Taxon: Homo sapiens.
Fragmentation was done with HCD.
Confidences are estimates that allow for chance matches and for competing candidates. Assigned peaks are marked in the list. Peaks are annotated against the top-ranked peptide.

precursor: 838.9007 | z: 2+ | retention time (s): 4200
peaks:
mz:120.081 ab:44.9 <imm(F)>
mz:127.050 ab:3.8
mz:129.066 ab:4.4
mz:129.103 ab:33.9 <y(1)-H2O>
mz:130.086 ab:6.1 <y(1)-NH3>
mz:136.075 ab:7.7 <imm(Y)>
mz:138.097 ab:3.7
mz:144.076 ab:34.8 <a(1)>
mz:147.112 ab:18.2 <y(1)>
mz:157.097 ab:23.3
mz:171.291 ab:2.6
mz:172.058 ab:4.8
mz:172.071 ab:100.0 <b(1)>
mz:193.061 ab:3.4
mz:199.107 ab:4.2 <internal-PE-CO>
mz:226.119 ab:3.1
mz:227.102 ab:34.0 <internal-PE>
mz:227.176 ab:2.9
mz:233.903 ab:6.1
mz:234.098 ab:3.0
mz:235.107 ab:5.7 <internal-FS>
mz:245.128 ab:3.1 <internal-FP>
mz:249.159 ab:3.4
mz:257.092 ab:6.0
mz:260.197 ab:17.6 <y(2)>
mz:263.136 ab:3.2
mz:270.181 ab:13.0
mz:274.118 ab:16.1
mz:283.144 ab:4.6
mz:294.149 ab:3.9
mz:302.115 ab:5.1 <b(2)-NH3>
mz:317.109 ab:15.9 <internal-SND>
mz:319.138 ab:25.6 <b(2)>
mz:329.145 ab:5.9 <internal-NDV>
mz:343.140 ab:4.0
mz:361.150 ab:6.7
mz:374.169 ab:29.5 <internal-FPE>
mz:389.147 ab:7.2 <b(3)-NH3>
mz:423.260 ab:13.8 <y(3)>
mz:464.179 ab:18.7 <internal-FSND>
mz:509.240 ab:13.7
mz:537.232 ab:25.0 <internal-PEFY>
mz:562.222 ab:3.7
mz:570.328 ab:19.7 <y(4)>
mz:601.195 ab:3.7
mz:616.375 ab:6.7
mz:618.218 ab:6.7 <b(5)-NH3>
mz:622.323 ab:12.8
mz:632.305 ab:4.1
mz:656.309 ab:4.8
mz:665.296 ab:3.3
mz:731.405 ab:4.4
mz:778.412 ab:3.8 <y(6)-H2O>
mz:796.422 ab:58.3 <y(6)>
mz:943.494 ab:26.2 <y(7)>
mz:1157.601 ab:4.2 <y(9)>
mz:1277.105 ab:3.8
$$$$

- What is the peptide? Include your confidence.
  (+43.01)-QFSNDVFPEFYLK 0.99

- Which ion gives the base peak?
  Peak at m/z 172.071, assigned b(1): the first residue (Q), charge 1+.

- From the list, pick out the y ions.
  y1, y2, y3, y4, y6, y7 and y9.

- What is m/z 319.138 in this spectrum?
  At m/z 319.138: b(2), corresponding to the first 2 residues (QF), charge 1+.